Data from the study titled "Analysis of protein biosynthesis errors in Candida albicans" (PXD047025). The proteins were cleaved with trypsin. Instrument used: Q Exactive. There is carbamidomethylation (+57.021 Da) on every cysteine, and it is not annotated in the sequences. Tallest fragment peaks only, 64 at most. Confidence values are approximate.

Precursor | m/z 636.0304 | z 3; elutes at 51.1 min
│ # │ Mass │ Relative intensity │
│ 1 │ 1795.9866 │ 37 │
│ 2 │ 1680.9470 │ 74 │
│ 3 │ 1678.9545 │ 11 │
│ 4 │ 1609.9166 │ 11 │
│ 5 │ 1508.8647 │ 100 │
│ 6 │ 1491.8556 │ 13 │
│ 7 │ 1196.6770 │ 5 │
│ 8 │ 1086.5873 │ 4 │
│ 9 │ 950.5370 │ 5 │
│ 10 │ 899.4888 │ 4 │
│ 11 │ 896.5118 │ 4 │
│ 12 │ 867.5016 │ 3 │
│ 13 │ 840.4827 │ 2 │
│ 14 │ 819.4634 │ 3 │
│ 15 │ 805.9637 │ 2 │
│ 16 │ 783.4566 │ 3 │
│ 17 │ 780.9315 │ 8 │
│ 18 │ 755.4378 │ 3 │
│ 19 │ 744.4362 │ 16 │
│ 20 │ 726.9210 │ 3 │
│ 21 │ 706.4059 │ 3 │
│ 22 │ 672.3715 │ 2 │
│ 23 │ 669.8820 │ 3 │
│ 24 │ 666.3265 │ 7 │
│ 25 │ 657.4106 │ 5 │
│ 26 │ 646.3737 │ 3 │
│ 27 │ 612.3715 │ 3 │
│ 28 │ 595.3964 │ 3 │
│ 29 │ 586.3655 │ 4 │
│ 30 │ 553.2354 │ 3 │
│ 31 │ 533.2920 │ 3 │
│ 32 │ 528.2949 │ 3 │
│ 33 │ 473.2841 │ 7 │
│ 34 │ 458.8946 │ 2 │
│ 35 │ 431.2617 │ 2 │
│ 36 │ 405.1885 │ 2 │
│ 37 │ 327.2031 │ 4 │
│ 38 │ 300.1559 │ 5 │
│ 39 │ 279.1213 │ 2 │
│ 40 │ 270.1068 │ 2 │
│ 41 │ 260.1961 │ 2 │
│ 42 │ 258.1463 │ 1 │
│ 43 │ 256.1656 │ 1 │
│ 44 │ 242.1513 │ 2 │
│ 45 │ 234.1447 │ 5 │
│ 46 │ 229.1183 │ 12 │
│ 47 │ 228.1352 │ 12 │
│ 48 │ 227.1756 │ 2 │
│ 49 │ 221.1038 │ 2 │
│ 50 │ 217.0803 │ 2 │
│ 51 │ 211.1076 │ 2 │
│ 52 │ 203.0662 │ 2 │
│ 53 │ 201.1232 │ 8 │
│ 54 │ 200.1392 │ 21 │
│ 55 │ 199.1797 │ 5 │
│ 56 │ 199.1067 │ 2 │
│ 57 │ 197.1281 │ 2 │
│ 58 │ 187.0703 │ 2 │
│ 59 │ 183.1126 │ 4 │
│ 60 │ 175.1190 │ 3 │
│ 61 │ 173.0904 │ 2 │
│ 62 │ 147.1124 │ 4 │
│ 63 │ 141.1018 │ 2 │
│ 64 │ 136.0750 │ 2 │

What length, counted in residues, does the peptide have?
Residue count: 18.

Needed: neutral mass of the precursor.
The m/z less the proton mass (1.00728), all multiplied by 3, is 1905.069 Da.

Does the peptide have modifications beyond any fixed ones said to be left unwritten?
No, none to report.

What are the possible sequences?
NIVQLAAGKDHLLALDSK - secure

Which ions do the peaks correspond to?
147.11  y1
200.14  a2
211.11  b2-NH3
228.14  b2
234.14  y2
258.15  y5-H2O++
327.20  b3
533.29  y5
646.37  y6
669.88  y13++
896.51  y8
1196.68  y11
1678.95  y16

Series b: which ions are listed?
b2 and b3.

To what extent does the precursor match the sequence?
Computed m/z 636.0301, giving +0.5 ppm error.

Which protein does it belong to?
Ran guanyl-nucleotide exchange factor (CAALFM_C702780WA, A0A1D8PR80), residues 226 to 243.

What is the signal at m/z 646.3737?
Assignment for m/z 646.3737: y6, i.e. the last 6 residues (LALDSK), charge 1+.